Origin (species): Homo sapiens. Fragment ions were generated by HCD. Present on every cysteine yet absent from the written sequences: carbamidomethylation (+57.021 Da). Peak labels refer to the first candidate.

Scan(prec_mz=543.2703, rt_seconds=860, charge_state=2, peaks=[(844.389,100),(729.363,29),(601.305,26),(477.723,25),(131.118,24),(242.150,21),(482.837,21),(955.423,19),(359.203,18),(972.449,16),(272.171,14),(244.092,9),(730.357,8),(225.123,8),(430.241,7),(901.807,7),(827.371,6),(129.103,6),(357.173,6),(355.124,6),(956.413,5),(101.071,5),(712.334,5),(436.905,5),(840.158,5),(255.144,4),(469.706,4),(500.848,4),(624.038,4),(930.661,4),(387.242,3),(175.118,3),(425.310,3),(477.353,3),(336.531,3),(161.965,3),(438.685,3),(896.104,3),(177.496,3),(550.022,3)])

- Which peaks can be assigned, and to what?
  Q immonium at 101.071, y1+ at 175.118, b2-NH3+ at 225.123, b2+ at 242.150, int(QD) at 244.092, y2-NH3+ at 255.144, y2+ at 272.171, b3+ at 357.173, y3+ at 359.203, y4+ at 430.241, y9-H2O++ at 477.723, y6+ at 601.305, y7-NH3+ at 712.334, y7+ at 729.363, y8-NH3+ at 827.371, y8+ at 844.389, y9-NH3+ at 955.423, y9+ at 972.449

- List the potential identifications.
  IQDQGNASPR
Match confidence: 0.99

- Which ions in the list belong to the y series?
  y1, y2, y3, y4, y6, y7, y8 and y9.

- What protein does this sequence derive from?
  Protein transport protein Sec24D (SEC24D, O94855), residues 301 to 310.